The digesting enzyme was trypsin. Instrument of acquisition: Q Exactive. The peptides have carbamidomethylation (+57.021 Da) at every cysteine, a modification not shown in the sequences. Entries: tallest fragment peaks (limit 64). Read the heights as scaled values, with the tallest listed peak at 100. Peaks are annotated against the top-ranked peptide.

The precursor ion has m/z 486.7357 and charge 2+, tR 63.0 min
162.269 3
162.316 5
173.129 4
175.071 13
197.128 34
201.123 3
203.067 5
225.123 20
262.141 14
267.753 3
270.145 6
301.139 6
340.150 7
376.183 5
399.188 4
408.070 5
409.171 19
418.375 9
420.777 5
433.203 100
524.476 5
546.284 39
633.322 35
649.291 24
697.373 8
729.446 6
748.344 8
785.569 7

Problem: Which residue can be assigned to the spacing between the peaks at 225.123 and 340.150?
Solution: Gap: 115.027 | Match: aspartate (D) | Residue mass: 115.027

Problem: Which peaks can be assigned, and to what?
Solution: {"262.141": "y2 +DK", "376.183": "y3 +N", "433.203": "y4 +G", "546.284": "y5 +L", "633.322": "y6 +S", "748.344": "y7 +D", "225.123": "b2 +[Gln->pyro-Glu]-QL", "340.150": "b3 +D", "409.171": "b4-H2O", "197.128": "a2", "173.129": "int. SL-CO", "175.071": "int. DS-CO", "201.123": "int. SL", "203.067": "int. DS"}

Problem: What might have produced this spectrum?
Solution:
  [Gln->pyro-Glu]-QLDSLGNDK	confident

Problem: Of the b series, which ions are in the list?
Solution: b2 and b3.

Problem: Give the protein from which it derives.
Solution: Intermediate filament protein ON3 (P18520, Carassius auratus), residues 168 to 176 (other genes whose proteins hold it: 3).

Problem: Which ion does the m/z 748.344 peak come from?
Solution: At m/z 748.344: y7, corresponding to the last 7 residues (DSLGNDK), charge 1+.